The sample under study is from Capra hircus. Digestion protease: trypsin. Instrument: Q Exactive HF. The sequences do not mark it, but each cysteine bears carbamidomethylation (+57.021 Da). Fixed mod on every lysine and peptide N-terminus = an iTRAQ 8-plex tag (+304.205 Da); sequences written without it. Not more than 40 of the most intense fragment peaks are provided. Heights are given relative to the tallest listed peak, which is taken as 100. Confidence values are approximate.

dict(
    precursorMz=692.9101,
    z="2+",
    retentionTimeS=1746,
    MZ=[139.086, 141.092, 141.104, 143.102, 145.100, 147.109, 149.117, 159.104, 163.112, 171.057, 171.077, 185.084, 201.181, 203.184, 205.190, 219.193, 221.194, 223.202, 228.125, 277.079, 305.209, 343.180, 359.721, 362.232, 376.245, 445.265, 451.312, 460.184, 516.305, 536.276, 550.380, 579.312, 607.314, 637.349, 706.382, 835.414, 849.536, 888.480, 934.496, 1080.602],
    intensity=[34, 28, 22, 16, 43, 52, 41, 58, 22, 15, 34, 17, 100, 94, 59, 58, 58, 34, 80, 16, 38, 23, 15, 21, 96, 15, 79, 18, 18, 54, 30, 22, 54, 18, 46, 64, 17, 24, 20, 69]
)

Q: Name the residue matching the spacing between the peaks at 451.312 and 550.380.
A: gap=99.068; residue=valine (V); residue mass=99.068

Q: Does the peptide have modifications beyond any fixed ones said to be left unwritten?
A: No, none to report.

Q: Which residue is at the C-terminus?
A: Lysine, i.e. K.

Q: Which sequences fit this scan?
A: ACAVEVK, very likely, 90%

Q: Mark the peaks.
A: 376.245 is b_1, 451.312 is y_1, 835.414 is b_5, 536.276 is b_2, 607.314 is b_3, 706.382 is b_4, 305.209 is intact tag, 550.380 is y_2, 579.312 is a_3, 934.496 is b_6, 460.184 is int(CAVE), 849.536 is y_5

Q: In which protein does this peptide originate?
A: Negative elongation factor complex member B (NELFB, A0A452GAP1), residues 378 to 384 (shared; other genes: 2).

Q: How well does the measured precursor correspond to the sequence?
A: m/z (calc) = 692.9075; error = +3.7 ppm.

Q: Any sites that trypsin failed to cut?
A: No.